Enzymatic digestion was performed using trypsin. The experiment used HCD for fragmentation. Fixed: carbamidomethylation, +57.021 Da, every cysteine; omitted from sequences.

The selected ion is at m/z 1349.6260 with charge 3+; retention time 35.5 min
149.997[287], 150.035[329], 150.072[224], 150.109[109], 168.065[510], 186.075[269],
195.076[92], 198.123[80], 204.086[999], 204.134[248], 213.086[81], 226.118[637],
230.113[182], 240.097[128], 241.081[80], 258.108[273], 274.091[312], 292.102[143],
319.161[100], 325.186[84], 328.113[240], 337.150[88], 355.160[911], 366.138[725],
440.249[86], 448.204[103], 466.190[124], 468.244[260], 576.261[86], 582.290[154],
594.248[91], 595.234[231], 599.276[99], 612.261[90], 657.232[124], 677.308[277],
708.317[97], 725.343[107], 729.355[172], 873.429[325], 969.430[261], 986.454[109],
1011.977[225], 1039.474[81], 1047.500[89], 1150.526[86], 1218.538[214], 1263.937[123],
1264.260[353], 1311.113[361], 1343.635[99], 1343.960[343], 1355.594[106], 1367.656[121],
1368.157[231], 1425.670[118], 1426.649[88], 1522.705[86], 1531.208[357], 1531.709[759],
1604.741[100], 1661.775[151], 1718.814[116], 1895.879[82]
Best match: QEPQEINFPDDLPGSNTAAPVQETLHGCQPVTQEDGK [99%]
Mods: only the fixed ones; Calculated monoisotopic mass: 4045.8600 Da; Intensity explained: 62%; Backbone bonds with an ion: 18 of 36; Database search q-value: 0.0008; Neutral mass: 4045.856 Da
Peak assignments:
149.997[287] "none", 150.035[329] "none", 150.072[224] "none", 150.109[109] "none", 168.065[510] "none", 186.075[269] "none",
195.076[92] "none", 198.123[80] "internal PQ-CO", 204.086[999] "none", 204.134[248] "y2", 213.086[81] "internal PD", 226.118[637] "internal PQ",
230.113[182] "a2", 240.097[128] "b2-H2O", 241.081[80] "b2-NH3", 258.108[273] "b2", 274.091[312] "none", 292.102[143] "none",
319.161[100] "y3", 325.186[84] "internal PVQ", 328.113[240] "internal PDD", 337.150[88] "b3-H2O", 355.160[911] "b3", 366.138[725] "none",
440.249[86] "none", 448.204[103] "y4", 466.190[124] "b4-NH3", 468.244[260] "internal PQEI", 576.261[86] "y5", 582.290[154] "internal PQEIN",
594.248[91] "b5-H2O", 595.234[231] "b5-NH3", 599.276[99] "none", 612.261[90] "b5", 657.232[124] "none", 677.308[277] "y6",
708.317[97] "b6-NH3", 725.343[107] "b6", 729.355[172] "internal PQEINF", 873.429[325] "y8", 969.430[261] "b8-NH3", 986.454[109] "b8",
1011.977[225] "y18^2+", 1039.474[81] "none", 1047.500[89] "y19^2+", 1150.526[86] "none", 1218.538[214] "y11", 1263.937[123] "none",
1264.260[353] "none", 1311.113[361] "y25^2+", 1343.635[99] "none", 1343.960[343] "p-NH3^3+", 1355.594[106] "y12", 1367.656[121] "y26^2+",
1368.157[231] "y26^2+ 13C", 1425.670[118] "none", 1426.649[88] "b12", 1522.705[86] "y29-NH3^2+", 1531.208[357] "y29^2+", 1531.709[759] "y29^2+ 13C",
1604.741[100] "y30^2+", 1661.775[151] "y31^2+", 1718.814[116] "none", 1895.879[82] "none"